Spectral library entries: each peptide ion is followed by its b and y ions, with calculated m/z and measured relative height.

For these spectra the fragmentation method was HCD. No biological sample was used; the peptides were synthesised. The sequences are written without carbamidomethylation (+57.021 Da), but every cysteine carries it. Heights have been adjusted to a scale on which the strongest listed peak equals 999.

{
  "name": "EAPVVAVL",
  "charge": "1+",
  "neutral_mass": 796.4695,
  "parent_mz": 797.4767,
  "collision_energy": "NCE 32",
  "mass": [567.314,496.277,397.208,298.140,597.397,666.382,201.087,231.170,401.276],
  "RelativeIntensity": [999,759,589,350,200,200,160,140,40],
  "ann": ["b6","b5","b4","b3","y6","b7","b2","y2","y4"]
}

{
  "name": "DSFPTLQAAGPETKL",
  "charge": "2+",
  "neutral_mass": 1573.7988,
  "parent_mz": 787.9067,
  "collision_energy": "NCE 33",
  "mass": [613.343,644.361,1225.679,786.436,715.398,260.197,587.340,361.245,914.494,1027.578,1128.626,203.066,686.877,350.135,132.102,661.319,447.187,490.287,548.235,457.751,730.393,860.415,931.452,564.817],
  "RelativeIntensity": [999,869,869,789,679,529,509,480,440,320,320,290,160,110,80,50,40,30,30,20,20,20,20,10],
  "ann": ["y12 2+","y6","y12","y8","y7","y2","y5","y3","y9","y10","y11","b2","y13 2+","b3","y1","b6","b4","y4","b5","y9 2+","y14 2+","b8","b9","y11 2+"]
}

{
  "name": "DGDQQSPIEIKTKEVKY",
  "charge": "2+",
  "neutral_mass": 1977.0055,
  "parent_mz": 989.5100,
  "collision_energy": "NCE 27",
  "mass": [898.973,310.176,1347.788,931.997,845.972,416.141,631.232,834.926,895.525,544.200,409.245,1008.609,767.430,785.391,1434.820,717.914,288.083,1137.651,538.287,970.411,1083.495,666.382,674.398,781.943,903.486,841.369,1440.733,720.870,1312.638],
  "RelativeIntensity": [999,639,509,480,360,330,330,330,320,270,240,200,190,170,160,150,140,130,120,110,100,80,80,80,80,70,60,40,40],
  "ann": ["b16 2+","y2","y11","y16 2+","y14 2+","b4","b6","b15 2+","y7","b5","y3","y8","y6","b14 2+","y12","y12 2+","b3","y9","y4","b9","b10","y5","y11 2+","y13 2+","y15 2+","b8","b13","b13 2+","b12"]
}